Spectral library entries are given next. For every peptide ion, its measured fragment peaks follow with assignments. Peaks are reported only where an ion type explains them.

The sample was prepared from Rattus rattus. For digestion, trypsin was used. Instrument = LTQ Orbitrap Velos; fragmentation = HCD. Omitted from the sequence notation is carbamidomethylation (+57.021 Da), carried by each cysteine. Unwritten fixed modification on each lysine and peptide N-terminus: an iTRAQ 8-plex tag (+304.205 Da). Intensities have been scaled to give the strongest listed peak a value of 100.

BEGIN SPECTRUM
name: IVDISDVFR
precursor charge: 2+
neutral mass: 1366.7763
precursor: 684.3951
mass,I(rel) [%],assignment
112.0872,5,R-NH3 immonium
158.0925,25,y1-NH3+
175.1192,91,y1+
187.1080,6,int. VD-CO
201.1238,23,int. IS
215.1029,9,int. VD
219.1495,14,int. VF-CO
229.1185,15,int. DI
247.1443,8,int. VF
298.1401,13,int. DIS-H2O
302.1349,14,int. SDV
305.1613,45,y2-NH3+
305.2089,13,tag ion
316.1505,21,int. DIS
322.1878,18,y2+
328.1872,30,int. VDI
390.2983,13,a1+
404.2296,8,y3-NH3+
415.2185,6,int. VDIS
418.2936,47,b1+
421.2560,100,y3+
431.1772,13,int. DISD
517.3619,10,b2+
519.2560,6,y4-NH3+
536.2833,10,y4+
623.3150,18,y5+
632.3893,31,b3+
718.3892,6,y6-H2O+
736.4000,58,y6+
851.4268,15,y7+
947.5325,7,b6+
950.4946,14,y8+
END SPECTRUM
Confidence: 99%